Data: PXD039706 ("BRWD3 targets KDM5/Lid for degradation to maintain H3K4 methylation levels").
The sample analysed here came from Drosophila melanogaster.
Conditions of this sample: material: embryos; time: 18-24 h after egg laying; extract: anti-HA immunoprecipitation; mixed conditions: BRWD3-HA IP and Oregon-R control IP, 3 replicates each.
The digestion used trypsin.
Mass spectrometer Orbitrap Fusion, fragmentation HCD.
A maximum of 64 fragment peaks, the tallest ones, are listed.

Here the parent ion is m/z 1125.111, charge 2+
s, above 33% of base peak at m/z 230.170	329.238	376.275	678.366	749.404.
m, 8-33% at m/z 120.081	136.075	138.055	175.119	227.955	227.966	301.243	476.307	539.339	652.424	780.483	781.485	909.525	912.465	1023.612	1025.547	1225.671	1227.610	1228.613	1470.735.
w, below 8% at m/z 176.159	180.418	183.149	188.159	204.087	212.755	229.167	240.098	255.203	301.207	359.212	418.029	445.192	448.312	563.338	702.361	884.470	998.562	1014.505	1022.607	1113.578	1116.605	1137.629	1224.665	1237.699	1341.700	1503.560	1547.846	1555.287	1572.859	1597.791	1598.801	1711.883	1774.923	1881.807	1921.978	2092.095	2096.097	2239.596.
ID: [TMT6plex]-VFSDAYLSDLEQLYK[TMT6plex] (0.99)
Modified residues: a TMT 6/10/11-plex tag on the N-terminus and a TMT 6/10/11-plex tag on K15
Theoretical neutral mass: 2248.2033 Da
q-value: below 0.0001
Neutral mass: 2248.207 Da
Ions assigned: F immonium 120.081, Y immonium 136.075, cleaved tag 230.170, a1 301.243, b1 329.238, y1 376.275, int(SDLE) 445.192, a2 448.312, b2 476.307, y2 539.339, b3 563.338, y3 652.424, b4 678.366, b5 749.404, y4 780.483, y4 M+1 781.485, a6 884.470, y5 909.525, b6 912.465, y6 1022.607, b7 1025.547, precursor-NH3(2+) 1116.605, y7 1137.629, y8 1224.665, y8 M+1 1225.671, b9 1227.610, b9 M+1 1228.613, b12 1597.791, b12 M+1 1598.801